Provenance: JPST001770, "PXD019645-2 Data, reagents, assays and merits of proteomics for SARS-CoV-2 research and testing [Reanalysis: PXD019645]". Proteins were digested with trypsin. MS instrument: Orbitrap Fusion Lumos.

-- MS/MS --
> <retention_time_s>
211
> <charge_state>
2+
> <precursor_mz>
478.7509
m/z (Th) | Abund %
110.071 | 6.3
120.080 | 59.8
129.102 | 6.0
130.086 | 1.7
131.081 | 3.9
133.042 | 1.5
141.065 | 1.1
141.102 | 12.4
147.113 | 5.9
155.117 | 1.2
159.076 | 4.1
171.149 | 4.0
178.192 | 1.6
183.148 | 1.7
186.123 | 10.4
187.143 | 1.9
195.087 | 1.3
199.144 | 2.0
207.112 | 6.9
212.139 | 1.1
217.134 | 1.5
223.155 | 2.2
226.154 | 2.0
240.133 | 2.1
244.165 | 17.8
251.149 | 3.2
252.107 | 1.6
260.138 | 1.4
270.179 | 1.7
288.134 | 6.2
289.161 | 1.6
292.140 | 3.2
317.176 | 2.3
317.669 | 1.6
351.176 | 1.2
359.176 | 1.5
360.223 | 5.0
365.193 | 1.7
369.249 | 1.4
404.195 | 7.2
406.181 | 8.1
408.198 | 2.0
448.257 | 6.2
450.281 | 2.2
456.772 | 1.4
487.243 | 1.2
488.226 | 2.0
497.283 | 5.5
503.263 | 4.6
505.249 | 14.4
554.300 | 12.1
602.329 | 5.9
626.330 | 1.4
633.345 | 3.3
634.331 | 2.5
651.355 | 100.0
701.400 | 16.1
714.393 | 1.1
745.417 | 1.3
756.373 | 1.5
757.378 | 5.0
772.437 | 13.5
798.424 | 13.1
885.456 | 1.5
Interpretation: ASFPGHNVK - 0.99
Modified residues: none | Elemental formula: C43H65N13O12 | Calculated mass: 955.4876 Da | Bonds covered: 7 of 8 | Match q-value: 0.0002 | Neutral mass: 955.487 Da
Annotated peaks: y6 at 651.355 | immonium F at 120.080 | internal PGHNV at 505.249 | y7 at 798.424 | y5 at 554.300 | internal PGHN at 406.181 | immonium H at 110.071 | b3-H2O at 288.134 | y1-H2O at 129.102 | y1 at 147.113 | y4 at 497.283 | y3 at 360.223 | b2 at 159.076 | a2 at 131.081 | internal PGH at 292.140 | y6-NH3 at 634.331 | internal GHNV at 408.198 | y1-NH3 at 130.086 | y6-NH3²⁺ at 317.669 | internal HN at 252.107 | y8 at 885.456 | internal GH at 195.087 | internal HNV at 351.176 | b2-H2O at 141.065